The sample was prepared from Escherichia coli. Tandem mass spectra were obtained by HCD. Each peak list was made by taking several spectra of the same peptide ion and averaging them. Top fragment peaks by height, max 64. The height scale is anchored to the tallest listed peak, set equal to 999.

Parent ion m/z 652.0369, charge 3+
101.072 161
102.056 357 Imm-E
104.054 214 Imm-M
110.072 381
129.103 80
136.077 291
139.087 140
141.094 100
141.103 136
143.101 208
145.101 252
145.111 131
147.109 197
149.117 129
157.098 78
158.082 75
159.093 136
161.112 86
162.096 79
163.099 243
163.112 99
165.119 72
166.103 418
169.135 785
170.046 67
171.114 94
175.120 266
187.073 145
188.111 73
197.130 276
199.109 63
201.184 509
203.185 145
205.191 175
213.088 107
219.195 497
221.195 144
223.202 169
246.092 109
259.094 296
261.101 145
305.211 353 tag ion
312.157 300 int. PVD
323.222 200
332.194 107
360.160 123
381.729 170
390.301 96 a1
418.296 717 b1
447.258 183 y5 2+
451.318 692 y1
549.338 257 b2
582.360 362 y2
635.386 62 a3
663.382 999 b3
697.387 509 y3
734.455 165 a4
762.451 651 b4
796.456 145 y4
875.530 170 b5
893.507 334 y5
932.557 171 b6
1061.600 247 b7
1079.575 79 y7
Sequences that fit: {"(+304.21)-IMNVLGEPVDMK(+304.21)": "confident"}
PTMs: an iTRAQ 8-plex tag on the N-terminus and an iTRAQ 8-plex tag on K12
Chemical formula: C72[13C]14H148N20[15N]2O24S2
Monoisotopic mass: 1953.0889 Da
From protein: ATP synthase subunit beta (atpD, P0ABB4)
Residues: 88-99
Taxon: Escherichia coli